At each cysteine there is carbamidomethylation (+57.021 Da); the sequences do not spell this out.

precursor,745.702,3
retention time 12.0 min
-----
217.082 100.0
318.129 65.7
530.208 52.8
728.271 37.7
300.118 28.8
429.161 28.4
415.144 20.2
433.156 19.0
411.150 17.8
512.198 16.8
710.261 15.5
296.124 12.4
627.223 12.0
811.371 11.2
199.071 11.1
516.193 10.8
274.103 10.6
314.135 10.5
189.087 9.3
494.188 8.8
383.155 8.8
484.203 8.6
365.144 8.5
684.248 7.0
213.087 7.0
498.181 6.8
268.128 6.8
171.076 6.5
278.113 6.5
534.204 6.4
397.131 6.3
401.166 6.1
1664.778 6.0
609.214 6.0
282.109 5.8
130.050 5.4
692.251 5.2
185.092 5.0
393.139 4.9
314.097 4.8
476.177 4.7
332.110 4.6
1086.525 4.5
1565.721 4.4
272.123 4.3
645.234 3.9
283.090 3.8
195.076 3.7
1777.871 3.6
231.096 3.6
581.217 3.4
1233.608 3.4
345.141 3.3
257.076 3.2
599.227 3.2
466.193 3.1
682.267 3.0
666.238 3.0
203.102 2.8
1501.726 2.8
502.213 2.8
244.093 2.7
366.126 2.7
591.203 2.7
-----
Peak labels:
* 811.37 = y6
* 1086.53 = y8 +FK
* 1233.61 = y9 +F
* 1565.72 = y12 +NAM[Oxidation]
* 1664.78 = y13 +V
* 1777.87 = y14 +L
* 217.08 = b2 +TD
* 274.10 = b3 +G
* 345.14 = b4 +A
* 1501.73 = y12-CH4SO
* 199.07 = b2-H2O
* 189.09 = a2
* 244.09 = int(DGA)
ID: TDGALLVNAM[Oxidation]FFKPHWDEK, almost certain
Theoretical neutral mass: 2234.0830 Da
Backbone bonds with an ion: 9 of 18
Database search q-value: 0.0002
Residues the ladder does not order: T1-D2, N8-M10, F12-K13, P14-K19

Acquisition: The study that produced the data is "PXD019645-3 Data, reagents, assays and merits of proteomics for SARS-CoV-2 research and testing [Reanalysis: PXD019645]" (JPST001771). Experimental condition: material: cells. Digestion: trypsin. Instrument = Orbitrap Fusion Lumos.